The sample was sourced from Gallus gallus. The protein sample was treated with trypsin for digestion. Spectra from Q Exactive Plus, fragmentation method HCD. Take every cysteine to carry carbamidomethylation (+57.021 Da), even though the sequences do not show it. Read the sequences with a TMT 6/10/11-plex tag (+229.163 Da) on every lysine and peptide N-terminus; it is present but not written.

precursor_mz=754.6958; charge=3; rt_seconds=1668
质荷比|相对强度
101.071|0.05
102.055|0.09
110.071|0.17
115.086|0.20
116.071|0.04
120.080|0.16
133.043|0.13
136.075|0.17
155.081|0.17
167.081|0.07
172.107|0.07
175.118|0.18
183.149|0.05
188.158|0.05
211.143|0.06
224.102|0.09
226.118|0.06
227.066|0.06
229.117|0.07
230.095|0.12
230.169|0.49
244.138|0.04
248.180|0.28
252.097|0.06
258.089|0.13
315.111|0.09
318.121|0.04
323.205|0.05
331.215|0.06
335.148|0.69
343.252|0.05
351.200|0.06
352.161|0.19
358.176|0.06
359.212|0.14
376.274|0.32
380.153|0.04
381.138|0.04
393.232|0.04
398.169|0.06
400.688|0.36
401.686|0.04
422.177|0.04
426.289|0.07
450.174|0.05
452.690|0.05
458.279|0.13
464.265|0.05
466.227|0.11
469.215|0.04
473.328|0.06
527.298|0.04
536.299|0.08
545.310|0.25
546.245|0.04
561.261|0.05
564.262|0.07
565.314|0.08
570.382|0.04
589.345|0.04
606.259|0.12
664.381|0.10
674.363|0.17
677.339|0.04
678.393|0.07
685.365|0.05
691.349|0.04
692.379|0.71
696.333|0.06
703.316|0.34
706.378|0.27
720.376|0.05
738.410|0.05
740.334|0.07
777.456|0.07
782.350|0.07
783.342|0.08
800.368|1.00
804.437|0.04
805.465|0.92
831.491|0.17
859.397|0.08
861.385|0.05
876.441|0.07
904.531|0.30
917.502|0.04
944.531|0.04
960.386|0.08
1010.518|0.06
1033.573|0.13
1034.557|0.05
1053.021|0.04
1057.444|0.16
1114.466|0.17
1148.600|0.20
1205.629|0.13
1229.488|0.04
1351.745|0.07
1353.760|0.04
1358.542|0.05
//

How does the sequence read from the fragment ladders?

Precursor record: m/z 754.6958 | charge 3+ | neutral mass 2261.066 Da.

y series, C-terminal residue first, counted from water plus a proton (19.018):
y1 175.118: +156.100 = R
y2 335.148: +160.030 = C(+57.02)
y3 450.174: +115.026 = D
y ion 606.259: +156.085 = a gap consistent with R, or G + V
y ion 703.316: +97.057 = P
y ion 800.368: +97.052 = P
y ion 1057.444: +257.076 = a gap consistent with C(+57.02) + P
y ion 1114.466: +57.022 = G
y ion 1229.488: +115.022 = D
y ion 1358.542: +129.054 = E
Delta mass, final y ion to intact peptide (MH+): 903.53 = an unread stretch

Beginning at a proton (1.007), read the b ions from the N-terminus:
b1 359.212: +358.205 = E with the terminal +229.16
b2 458.279: +99.067 = V
b3 545.310: +87.031 = S
b4 692.379: +147.069 = F
b5 805.465: +113.086 = L/I
b6 904.531: +99.066 = V
b7 1033.573: +129.042 = E
b8 1148.600: +115.027 = D
b9 1205.629: +57.029 = G

Combined: EVSFLVEDG[gap 257.076]PP[gap 156.085]DCR. These steps give only the mass of each gap. I and L are not distinguished.

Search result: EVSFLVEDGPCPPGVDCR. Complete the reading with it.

The gap of 257.076 is PC[+57.0215], calculated 257.083.
The gap of 156.085 is GV, calculated 156.090.
The peptide's calculated mass is 2261.066 Da.

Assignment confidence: almost certain
Fragment assignments: 800.368 y(7) | 805.465 b(5) | 692.379 b(4) | 335.148 y(2) | 230.169 intact tag | 400.688 y(7)++ | 703.316 y(6) | 904.531 b(6) | 545.310 b(3) | 1148.600 b(8) | 352.161 y(6)++ | 175.118 y(1) | 1114.466 y(10) | 155.081 internal GP | 674.363 b(4)-H2O | 1057.444 y(9) | 120.080 imm. F | 359.212 b(1) | 1033.573 b(7) | 458.279 b(2) | 133.043 imm. C(cam) | 258.089 internal PC | 1205.629 b(9) | 606.259 y(5) | 230.095 internal PC-CO | 466.227 internal PPGVD | 664.381 a(4) | 102.055 imm. E | 315.111 internal GPC | 783.342 y(7)-NH3 | 782.350 y(7)-H2O | 229.117 internal VE | 351.200 internal PPGV | 331.215 a(1) | 450.174 y(3) | 1358.542 y(12) | 1229.488 y(11) | 527.298 b(3)-H2O | 318.121 y(2)-NH3